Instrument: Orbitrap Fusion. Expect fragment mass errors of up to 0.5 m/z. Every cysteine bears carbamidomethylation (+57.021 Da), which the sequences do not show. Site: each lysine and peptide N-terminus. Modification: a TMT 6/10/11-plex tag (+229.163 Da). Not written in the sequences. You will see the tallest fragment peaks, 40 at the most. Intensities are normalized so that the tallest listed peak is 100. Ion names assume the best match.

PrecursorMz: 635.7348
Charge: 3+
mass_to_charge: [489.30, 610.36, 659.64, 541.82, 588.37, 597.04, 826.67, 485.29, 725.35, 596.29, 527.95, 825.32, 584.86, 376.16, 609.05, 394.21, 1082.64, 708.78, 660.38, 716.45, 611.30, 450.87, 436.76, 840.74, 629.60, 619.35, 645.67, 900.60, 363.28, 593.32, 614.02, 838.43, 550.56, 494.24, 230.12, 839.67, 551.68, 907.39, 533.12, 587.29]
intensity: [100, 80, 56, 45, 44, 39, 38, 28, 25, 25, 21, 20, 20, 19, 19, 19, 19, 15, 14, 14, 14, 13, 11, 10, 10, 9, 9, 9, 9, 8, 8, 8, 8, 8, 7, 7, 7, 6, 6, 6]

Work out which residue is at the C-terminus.
Lysine (K)

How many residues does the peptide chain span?
A total of 10 residues.

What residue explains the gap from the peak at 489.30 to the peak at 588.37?
The residue matching the gap of 99.07 is valine (V), residue mass 99.07.

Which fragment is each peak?
m/z 363.28: y4 2+
m/z 376.16: y1
m/z 394.21: b3 2+
m/z 450.87: b4 2+
m/z 485.29: b5-H3PO4 2+
m/z 489.30: y2
m/z 494.24: y6-H2O 2+
m/z 541.82: b6-H3PO4 2+
m/z 587.29: b1
m/z 588.37: y3
m/z 610.36: b7-H3PO4 2+
m/z 659.64: b7 2+ or y9 2+
m/z 708.78: b8 2+
m/z 716.45: b9-H3PO4 2+
m/z 725.35: y4
m/z 838.43: y5
m/z 900.60: b4
m/z 907.39: y6-H3PO4
m/z 1082.64: b6-H3PO4

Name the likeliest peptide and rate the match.
1. KISLS[+79.9663]LHVLK: 0.99

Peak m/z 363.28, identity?
Ion y4 2+ is the peak at m/z 363.28: the last 4 residues (HVLK), charge 2+.

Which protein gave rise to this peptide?
Solute carrier organic anion transporter family member 1B3 (SLCO1B3, Q9NPD5), residues 291 to 300.